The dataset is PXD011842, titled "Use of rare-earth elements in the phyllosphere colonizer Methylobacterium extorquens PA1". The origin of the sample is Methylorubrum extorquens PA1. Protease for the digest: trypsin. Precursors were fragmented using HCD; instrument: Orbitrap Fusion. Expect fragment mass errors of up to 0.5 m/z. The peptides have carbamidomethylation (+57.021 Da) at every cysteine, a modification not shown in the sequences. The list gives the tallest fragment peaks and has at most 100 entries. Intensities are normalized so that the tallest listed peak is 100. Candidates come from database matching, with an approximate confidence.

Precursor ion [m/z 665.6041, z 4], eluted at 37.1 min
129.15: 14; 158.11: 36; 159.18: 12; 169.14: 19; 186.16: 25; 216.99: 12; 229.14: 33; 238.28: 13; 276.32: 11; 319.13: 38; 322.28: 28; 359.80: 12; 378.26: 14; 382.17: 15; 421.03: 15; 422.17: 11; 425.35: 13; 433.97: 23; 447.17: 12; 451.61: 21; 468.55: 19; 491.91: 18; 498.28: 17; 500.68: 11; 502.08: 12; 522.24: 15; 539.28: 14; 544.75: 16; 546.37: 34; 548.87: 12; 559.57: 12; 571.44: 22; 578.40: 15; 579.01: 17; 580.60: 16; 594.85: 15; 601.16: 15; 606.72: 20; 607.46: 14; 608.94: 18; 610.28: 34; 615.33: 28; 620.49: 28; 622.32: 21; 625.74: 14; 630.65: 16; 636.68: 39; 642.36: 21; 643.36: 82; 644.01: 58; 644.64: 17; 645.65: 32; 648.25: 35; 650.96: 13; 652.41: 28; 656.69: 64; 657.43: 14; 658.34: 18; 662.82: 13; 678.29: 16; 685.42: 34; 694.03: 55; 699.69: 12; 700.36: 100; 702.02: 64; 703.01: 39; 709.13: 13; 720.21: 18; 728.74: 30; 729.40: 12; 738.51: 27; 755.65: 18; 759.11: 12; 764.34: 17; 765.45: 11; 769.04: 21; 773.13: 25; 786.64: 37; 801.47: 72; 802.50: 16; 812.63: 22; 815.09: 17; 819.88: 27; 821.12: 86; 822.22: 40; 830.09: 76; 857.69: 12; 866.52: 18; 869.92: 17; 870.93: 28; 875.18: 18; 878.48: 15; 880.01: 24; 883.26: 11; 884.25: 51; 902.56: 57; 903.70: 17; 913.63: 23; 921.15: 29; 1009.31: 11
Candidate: NAPVRPKDLPNSNPASVTTGPVQGSR
P(correct): 99%
Mods: none | Precursor error: +1.3 ppm | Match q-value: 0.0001 | Taxon: Methylorubrum extorquens | Order taken from the database: N1-A2, P3-D8, L9-N11, N13-S16, G24-R26
Marked peaks:
mz,ion
319.13,y3
447.17,y4
546.37,y5
643.36,y6
700.36,y7
801.47,y8
902.56,y9
729.40,y15++
186.16,b2
878.48,b8
645.65,b12++
830.09,b16++
1009.31,b20++
821.12,b16-H2O++
158.11,a2
382.17,b4 or b7++
786.64,b15++ or y16++
802.50,y8 isotope
903.70,y9 isotope